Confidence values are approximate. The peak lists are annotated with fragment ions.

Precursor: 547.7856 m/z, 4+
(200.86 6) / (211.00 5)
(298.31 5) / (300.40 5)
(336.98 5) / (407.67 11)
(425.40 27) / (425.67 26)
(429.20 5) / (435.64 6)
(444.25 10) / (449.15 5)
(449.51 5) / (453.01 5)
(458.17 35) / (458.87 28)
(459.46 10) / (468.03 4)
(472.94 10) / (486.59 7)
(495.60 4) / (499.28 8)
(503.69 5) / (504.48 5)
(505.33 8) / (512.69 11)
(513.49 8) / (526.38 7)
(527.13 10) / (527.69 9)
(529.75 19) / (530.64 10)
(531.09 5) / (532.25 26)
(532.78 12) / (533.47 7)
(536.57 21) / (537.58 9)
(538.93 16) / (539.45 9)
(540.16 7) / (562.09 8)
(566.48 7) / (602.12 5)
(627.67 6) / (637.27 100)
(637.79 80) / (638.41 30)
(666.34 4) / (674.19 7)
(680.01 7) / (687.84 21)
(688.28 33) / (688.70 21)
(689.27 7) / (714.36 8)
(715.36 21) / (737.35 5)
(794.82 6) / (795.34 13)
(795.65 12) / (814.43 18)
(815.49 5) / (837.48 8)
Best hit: no reliable match
Observed mass: 2187.113 Da

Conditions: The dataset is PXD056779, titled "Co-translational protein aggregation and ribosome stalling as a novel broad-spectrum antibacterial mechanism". Taxonomy: Escherichia coli. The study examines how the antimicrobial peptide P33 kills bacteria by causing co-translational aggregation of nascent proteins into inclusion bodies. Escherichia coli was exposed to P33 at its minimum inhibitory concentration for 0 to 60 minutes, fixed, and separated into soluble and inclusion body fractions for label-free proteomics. Digestion was done with trypsin. The instrument in this experiment was LTQ Orbitrap Elite. Fragments were measured at unit resolution, so match them within 0.5 m/z.